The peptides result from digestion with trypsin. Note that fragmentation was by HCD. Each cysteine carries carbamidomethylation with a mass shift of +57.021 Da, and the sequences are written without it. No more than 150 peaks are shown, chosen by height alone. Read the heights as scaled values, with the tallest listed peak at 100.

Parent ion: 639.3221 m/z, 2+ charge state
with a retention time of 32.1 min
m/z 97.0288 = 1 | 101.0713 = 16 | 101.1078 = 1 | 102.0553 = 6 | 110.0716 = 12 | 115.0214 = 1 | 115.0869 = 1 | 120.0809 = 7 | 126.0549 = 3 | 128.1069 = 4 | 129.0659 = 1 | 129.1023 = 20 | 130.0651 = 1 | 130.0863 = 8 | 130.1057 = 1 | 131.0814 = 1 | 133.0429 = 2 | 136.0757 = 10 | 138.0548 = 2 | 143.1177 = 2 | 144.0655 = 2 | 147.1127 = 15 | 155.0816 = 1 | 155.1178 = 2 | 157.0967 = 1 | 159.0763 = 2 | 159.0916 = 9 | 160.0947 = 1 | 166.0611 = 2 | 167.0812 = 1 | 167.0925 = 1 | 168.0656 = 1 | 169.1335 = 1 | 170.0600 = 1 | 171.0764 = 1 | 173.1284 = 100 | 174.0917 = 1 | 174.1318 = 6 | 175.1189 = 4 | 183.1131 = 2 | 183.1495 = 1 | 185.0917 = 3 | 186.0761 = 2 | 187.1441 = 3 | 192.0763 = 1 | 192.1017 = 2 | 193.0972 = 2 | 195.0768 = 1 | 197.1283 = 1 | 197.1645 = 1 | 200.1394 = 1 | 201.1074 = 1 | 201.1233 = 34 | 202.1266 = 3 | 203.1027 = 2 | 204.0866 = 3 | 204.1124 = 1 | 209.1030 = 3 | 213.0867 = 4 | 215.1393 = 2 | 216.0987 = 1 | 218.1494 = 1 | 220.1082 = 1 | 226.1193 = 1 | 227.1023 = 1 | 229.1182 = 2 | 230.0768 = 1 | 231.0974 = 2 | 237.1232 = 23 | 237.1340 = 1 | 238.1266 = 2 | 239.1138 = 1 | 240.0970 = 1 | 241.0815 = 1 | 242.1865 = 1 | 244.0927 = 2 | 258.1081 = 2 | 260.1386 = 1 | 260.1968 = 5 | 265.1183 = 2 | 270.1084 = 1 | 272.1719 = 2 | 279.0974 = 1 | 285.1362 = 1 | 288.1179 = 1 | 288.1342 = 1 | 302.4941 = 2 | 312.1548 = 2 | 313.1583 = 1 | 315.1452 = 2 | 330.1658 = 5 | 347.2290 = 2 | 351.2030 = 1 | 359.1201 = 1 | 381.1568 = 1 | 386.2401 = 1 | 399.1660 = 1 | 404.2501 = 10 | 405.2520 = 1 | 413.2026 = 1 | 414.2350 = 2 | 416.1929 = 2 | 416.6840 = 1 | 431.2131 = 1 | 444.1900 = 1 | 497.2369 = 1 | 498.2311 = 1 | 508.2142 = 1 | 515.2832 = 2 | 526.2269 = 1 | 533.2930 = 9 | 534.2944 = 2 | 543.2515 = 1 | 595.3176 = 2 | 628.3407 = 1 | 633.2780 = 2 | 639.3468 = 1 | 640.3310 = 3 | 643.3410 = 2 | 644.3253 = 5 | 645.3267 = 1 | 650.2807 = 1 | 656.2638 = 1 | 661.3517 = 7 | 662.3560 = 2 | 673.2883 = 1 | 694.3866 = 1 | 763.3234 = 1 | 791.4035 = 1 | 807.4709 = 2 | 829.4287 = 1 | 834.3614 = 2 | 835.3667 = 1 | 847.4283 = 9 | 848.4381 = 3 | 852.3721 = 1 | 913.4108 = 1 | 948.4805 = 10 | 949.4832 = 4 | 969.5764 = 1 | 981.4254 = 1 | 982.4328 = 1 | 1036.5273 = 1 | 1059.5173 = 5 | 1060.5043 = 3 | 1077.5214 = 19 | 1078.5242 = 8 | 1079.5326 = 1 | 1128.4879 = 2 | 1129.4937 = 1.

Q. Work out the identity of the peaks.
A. 147.1127: y1, 260.1968: y2, 347.2290: y3, 404.2501: y4, 533.2930: y5, 661.3517: y6, 847.4283: y7, 948.4805: y8, 1077.5214: y9, 201.1233: b2, 330.1658: b3, 431.2131: b4, 129.1023: y1-H2O, 130.0863: y1-NH3, 242.1865: y2-H2O, 386.2401: y4-H2O, 515.2832: y5-H2O, 643.3410: y6-H2O, 644.3253: y6-NH3, 1059.5173: y9-H2O, 183.1131: b2-H2O, 312.1548: b3-H2O, 413.2026: b4-H2O, 913.4108: b8-H2O, 173.1284: a2, 203.1027: internal ET-CO, 213.0867: internal ET-H2O, 229.1182: internal VE, 231.0974: internal ET, 240.0970: internal QE-H2O, 258.1081: internal QE, 260.1386: internal TW-CO, 288.1342: internal TW, 315.1452: internal WQ, 416.1929: internal TWQ, 444.1900: internal WQE, 101.0713: immonium Q, 101.1078: immonium K, 102.0553: immonium E, 159.0916: immonium W, 130.1057: y1-H2O iso1, 160.0947: immonium W iso1, 174.1318: a2 iso1, 202.1266: b2 iso1, 405.2520: y4 iso1, 534.2944: y5 iso1, 645.3267: y6-NH3 iso1, 662.3560: y6 iso1, 848.4381: y7 iso1, 949.4832: y8 iso1, 1078.5242: y9 iso1, 1079.5326: y9 iso2

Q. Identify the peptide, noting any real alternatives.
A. TVETWQEGSLK, very strong, 99%

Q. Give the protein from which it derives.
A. Glutathione S-transferase P (GSTP1, P09211), residues 35 to 45.